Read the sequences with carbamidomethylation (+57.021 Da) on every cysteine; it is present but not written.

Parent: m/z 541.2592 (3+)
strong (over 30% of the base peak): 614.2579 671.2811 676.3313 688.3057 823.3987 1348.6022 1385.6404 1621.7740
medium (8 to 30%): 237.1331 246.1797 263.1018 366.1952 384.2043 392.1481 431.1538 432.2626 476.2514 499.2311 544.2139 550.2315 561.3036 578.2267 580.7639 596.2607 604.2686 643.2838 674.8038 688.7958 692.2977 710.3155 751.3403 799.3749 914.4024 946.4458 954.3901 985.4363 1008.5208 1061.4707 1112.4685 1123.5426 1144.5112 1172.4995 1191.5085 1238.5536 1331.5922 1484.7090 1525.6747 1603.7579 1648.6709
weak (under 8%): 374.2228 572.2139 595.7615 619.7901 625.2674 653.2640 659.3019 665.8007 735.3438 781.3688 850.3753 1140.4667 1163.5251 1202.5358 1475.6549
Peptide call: HVFDDGKFDEWVK, very high
Mods: none
Mass error: -0.9 ppm
Share of listed intensity explained: 65%
Bond coverage: 12 of 12
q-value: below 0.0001
Observed mass: 1620.756 Da
Annotation:
* 237.1331 = b2
* 246.1797 = y2
* 263.1018 = int. FD
* 366.1952 = b3-H2O
* 384.2043 = b3
* 392.1481 = int. FDE
* 431.1538 = int. DEW
* 432.2626 = y3
* 476.2514 = y7(2+)
* 499.2311 = b4
* 561.3036 = y4
* 578.2267 = int. FDEW
* 595.7615 = b10(2+)
* 614.2579 = b5
* 619.7901 = y10(2+)
* 643.2838 = a6
* 653.2640 = b6-H2O
* 659.3019 = y5-NH3
* 671.2811 = b6
* 676.3313 = y5
* 688.7958 = b11(2+)
* 781.3688 = b7-H2O
* 799.3749 = b7
* 823.3987 = y6
* 946.4458 = b8
* 1008.5208 = y8
* 1061.4707 = b9
* 1123.5426 = y9
* 1172.4995 = b10-H2O
* 1385.6404 = y11
* 1475.6549 = b12
* 1484.7090 = y12
* 1621.7740 = precursor

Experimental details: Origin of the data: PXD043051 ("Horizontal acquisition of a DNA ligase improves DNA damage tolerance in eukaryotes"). The biological source of the sample is Adineta vaga. The sample: material: whole animal soluble protein extract. enzyme=trypsin. The instrument was timsTOF Pro.